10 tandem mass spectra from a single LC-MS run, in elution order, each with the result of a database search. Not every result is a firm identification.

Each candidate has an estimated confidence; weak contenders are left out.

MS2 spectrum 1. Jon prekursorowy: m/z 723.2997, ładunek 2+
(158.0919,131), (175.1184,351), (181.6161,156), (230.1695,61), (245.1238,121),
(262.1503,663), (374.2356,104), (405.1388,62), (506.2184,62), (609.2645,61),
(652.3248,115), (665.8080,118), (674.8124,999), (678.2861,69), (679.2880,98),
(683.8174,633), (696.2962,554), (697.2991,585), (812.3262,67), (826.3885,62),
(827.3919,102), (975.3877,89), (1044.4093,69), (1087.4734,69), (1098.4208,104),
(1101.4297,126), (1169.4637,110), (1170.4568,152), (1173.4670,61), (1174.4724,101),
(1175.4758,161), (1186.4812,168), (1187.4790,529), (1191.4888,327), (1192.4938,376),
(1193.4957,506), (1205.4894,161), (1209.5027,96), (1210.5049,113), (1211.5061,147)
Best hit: [TMTpro]-S[Phospho]YDSSMESR
Estimated probability: 0.99
Fragment annotation:
158.0919: y1-NH3
175.1184: y1
245.1238: y2-NH3
262.1503: y2
609.2645: y5
652.3248: b3-H3PO4
678.2861: y6-H2O
696.2962: y6
826.3885: b5-H3PO4

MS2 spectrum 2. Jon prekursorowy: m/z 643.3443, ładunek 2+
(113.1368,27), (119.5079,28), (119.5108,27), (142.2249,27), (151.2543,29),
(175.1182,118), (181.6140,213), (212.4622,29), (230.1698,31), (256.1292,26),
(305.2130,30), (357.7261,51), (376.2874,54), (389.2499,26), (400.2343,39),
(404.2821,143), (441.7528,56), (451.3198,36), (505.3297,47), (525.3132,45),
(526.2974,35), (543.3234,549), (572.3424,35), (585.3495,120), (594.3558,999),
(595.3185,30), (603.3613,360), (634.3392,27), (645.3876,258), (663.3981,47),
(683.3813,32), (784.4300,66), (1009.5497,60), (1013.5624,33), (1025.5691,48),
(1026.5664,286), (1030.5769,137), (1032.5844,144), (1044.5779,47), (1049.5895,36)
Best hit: [TMTpro]-VTAS[Phospho]PGTLR
Estimated probability: 0.99
Fragment annotation:
175.1182: y1
256.1292: int(PGT)
305.2130: whole tag
376.2874: a1
389.2499: y3
404.2821: b1
505.3297: b2
525.3132: y5-H2O
526.2974: y5-NH3
543.3234: y5
594.3558: p-H3PO4^2
634.3392: p-H2O^2
645.3876: b4-H3PO4
683.3813: y7-H3PO4
784.4300: y8-H3PO4

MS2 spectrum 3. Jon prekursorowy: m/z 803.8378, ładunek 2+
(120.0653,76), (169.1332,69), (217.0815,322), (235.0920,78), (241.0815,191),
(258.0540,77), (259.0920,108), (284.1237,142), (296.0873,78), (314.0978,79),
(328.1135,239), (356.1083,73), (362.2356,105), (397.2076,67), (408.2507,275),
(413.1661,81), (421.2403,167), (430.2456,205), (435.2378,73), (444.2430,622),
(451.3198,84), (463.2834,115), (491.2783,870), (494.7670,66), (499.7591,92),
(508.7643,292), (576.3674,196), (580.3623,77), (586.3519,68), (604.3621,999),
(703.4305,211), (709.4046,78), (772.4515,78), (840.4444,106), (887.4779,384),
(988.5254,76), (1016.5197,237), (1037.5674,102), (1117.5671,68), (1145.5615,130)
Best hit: [TMTpro]-GELVS[Phospho]DEEEDT
Estimated probability: 0.99
Fragment annotation:
120.0653: y1
217.0815: y2-H2O
235.0920: y2
241.0815: int(EE-H2O)
259.0920: int(EE)
362.2356: b1
463.2834: a2
491.2783: b2
576.3674: a3
586.3519: b3-H2O
604.3621: b3
703.4305: b4
772.4515: b5-H3PO4
887.4779: b6-H3PO4
1016.5197: b7-H3PO4
1145.5615: b8-H3PO4

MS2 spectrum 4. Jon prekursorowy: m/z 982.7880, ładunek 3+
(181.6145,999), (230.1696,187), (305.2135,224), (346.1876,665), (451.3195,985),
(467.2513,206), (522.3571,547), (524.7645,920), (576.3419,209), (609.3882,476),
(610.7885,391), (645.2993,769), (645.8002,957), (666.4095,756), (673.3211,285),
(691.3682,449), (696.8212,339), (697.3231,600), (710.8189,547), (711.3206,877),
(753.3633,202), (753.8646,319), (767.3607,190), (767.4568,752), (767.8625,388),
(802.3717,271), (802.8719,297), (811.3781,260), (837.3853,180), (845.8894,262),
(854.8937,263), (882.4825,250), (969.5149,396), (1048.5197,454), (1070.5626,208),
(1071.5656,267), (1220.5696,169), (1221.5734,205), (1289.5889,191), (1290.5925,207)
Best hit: [TMTpro]-RDDIEDGDS[Phospho]MISSATSDTGSAK[TMTpro]
Estimated probability: 0.99
Fragment annotation:
305.2135: whole tag
346.1876: b3^2
451.3195: y1
467.2513: b5^2
522.3571: y2
524.7645: b6^2
576.3419: b2
609.3882: y3
610.7885: b8^2
645.2993: b9-H3PO4^2
645.8002: b9-H3PO4^2 iso1
666.4095: y4
691.3682: b3
710.8189: b10-H3PO4^2
711.3206: b10-H3PO4^2 iso1
767.3607: b11-H3PO4^2
767.4568: y5
854.8937: y14-H2O^2
882.4825: y6
969.5149: y7
1048.5197: b6
1070.5626: y8
1071.5656: y8 iso1
1220.5696: b8
1221.5734: b8 iso1
1289.5889: b9-H3PO4
1290.5925: b9-H3PO4 iso1

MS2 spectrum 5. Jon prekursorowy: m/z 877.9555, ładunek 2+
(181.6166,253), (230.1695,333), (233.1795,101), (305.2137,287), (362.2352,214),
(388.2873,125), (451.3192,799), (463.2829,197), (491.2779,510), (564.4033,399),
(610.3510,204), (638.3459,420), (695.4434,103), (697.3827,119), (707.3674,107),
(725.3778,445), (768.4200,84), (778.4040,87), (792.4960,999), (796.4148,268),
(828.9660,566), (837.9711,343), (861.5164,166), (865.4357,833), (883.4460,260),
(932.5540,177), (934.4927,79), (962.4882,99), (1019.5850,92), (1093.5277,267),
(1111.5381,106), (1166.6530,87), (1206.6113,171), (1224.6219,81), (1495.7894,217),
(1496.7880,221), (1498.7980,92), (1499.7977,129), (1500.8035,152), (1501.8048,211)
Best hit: [TMTpro]-GEFSAS[Phospho]PMLK[TMTpro]
Estimated probability: 0.99
Fragment annotation:
305.2137: whole tag
362.2352: b1
451.3192: y1
463.2829: a2
491.2779: b2
564.4033: y2
610.3510: a3
638.3459: b3
695.4434: y3
697.3827: a4
707.3674: b4-H2O
725.3778: b4
768.4200: a5
778.4040: b5-H2O
792.4960: y4
796.4148: b5
828.9660: p-H3PO4^2
861.5164: y5-H3PO4
865.4357: b6-H3PO4
932.5540: y6-H3PO4
962.4882: b7-H3PO4
1019.5850: y7-H3PO4
1093.5277: b8-H3PO4
1166.6530: y8-H3PO4
1206.6113: b9-H3PO4

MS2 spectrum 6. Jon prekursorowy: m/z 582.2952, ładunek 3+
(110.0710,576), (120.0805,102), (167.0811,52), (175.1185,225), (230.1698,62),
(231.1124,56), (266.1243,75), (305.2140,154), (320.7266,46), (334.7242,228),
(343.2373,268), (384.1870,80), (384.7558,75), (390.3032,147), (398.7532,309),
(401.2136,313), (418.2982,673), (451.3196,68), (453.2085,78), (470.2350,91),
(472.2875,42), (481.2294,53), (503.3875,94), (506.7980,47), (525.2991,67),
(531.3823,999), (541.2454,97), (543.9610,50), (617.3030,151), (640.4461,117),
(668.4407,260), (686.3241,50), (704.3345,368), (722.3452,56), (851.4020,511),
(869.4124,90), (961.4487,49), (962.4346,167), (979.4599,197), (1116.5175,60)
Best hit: [TMTpro]-LLHQFSFS[Phospho]PER
Estimated probability: 0.95
Fragment annotation:
110.0710: Imm-H
120.0805: Imm-F
175.1185: y1
266.1243: int(HQ)
305.2140: whole tag
334.7242: b3^2
384.1870: y3-NH3
390.3032: a1
398.7532: b4^2
401.2136: y3
418.2982: b1
470.2350: y4-H3PO4
472.2875: b5^2
503.3875: a2
506.7980: b6-H2O^2
531.3823: b2
617.3030: y5-H3PO4
640.4461: a3
668.4407: b3
704.3345: y6-H3PO4
851.4020: y7-H3PO4
979.4599: y8-H3PO4
1116.5175: y9-H3PO4

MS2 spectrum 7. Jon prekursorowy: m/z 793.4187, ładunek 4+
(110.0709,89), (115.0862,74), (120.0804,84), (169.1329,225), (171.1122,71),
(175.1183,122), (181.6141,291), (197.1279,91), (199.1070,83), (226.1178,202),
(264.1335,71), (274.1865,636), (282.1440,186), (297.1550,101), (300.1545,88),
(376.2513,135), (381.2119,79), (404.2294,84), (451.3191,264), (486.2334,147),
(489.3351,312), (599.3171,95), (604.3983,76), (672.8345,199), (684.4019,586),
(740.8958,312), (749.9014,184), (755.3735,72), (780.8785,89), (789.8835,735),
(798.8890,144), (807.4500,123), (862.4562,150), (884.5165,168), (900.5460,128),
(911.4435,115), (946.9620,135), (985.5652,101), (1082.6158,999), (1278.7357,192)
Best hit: [TMTpro]-AIPTVNHS[Phospho]GTFSPQAPVPTTVPVVDVR
Estimated probability: 0.60
Competing matches: [TMTpro]-AIPTVNHSGTFS[Phospho]PQAPVPTTVPVVDVR 0.20; [TMTpro]-AIPTVNHSGT[Phospho]FSPQAPVPTTVPVVDVR 0.15
Localization is not certain.
Fragment annotation under the best match:
110.0709: Imm-H
120.0804: Imm-F
169.1329: int(PV-CO)
171.1122: int(PT-CO)
175.1183: y1
197.1279: int(PV)
199.1070: int(PT)
226.1178: int(PQ)
274.1865: y2
282.1440: int(PTT-H2O)
297.1550: int(PQA)
300.1545: int(PTT)
376.2513: b1
489.3351: b2
672.8345: b10-H2O^2
684.4019: y6
749.9014: b12-H3PO4^2
755.3735: b11^2
789.8835: b12-H2O^2
798.8890: b12^2
862.4562: b14-H3PO4^2
884.5165: y8
900.5460: b6
911.4435: b14^2
946.9620: b15^2
985.5652: y9
1082.6158: y10
1278.7357: y12

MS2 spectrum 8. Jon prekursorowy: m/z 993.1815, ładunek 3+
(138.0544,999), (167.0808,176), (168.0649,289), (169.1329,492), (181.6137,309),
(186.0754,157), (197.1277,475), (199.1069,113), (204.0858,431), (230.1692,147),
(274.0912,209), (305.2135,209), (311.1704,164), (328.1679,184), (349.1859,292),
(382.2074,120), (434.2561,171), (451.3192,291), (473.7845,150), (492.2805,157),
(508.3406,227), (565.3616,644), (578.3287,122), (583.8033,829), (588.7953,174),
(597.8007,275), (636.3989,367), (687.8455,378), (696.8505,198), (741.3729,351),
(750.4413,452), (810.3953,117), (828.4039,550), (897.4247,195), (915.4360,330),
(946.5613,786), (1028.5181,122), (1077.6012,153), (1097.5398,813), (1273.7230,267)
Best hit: [TMTpro]-EGSYSSLS[Phospho]PPTLTPVMPVNAGGK[TMTpro]
Estimated probability: 0.99
Fragment annotation:
169.1329: int(PV-CO)
197.1277: int(PV)
199.1069: int(PT)
305.2135: whole tag
311.1704: int(PVN)
328.1679: int(PVM)
382.2074: int(PVNA)
434.2561: b1
451.3192: y1
473.7845: y7^2
508.3406: y2
565.3616: y3
636.3989: y4
741.3729: b4
750.4413: y5
810.3953: b5-H2O
828.4039: b5
897.4247: b6-H2O
915.4360: b6
946.5613: y7
1028.5181: b7
1077.6012: y8
1097.5398: b8-H3PO4
1273.7230: y10

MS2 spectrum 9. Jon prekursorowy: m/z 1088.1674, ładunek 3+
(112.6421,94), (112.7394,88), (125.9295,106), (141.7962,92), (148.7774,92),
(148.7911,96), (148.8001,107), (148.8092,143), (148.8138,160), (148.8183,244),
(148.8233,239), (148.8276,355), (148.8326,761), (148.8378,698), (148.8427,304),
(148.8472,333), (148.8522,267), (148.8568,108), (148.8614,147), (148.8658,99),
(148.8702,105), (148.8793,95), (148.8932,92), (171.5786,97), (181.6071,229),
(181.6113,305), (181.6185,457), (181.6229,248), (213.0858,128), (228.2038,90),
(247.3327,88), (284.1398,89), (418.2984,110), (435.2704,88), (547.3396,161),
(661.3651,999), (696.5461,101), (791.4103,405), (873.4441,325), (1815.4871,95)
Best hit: [TMTpro]-LEEDPDGEEGSS[Phospho]IPWNHLPDPEIFR
Estimated probability: 0.45
Competing matches: [TMTpro]-LEEDPDGEEGS[Phospho]SIPWNHLPDPEIFR 0.40
Localization is not certain.
Fragment annotation under the best match:
418.2984: b1
435.2704: y3
547.3396: b2
661.3651: y5
791.4103: b4
873.4441: y7

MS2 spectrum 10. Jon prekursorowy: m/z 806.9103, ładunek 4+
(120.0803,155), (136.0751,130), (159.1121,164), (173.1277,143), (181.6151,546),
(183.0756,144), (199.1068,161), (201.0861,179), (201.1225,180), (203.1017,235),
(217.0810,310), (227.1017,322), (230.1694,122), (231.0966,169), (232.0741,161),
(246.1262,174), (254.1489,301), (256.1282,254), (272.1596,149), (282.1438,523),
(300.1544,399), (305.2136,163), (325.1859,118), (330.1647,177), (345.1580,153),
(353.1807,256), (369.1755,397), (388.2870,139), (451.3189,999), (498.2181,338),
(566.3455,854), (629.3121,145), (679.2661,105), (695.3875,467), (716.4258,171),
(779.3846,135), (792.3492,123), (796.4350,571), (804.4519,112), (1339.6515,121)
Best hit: [Acetyl]-ASVSELAC[Carbamidomethyl]IYSALILHDDEVTVTEDK[TMTpro]
Estimated probability: 0.90
Fragment annotation:
136.0751: Imm-Y
173.1277: int(VT-CO)
183.0756: b2-H2O
201.0861: b2
201.1225: int(VT)
203.1017: int(TE-CO)
217.0810: int(SE)
231.0966: int(TE)
232.0741: int(AC[Carbamidomethyl])
272.1596: a3
282.1438: b3-H2O
300.1544: b3
305.2136: whole tag
330.1647: int(SEL)
345.1580: int(LAC[Carbamidomethyl])
369.1755: b4-H2O
451.3189: y1
498.2181: b5-H2O
566.3455: y2
629.3121: b6
695.3875: y3
796.4350: y4

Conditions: Material from Homo sapiens was analysed. Sample details: strain: RPE1; material: cells; tmt mix: wild type and Cdh1 mutant, barasertib and untreated. The proteins were cleaved with trypsin. MS instrument: Orbitrap Eclipse | fragmentation: HCD.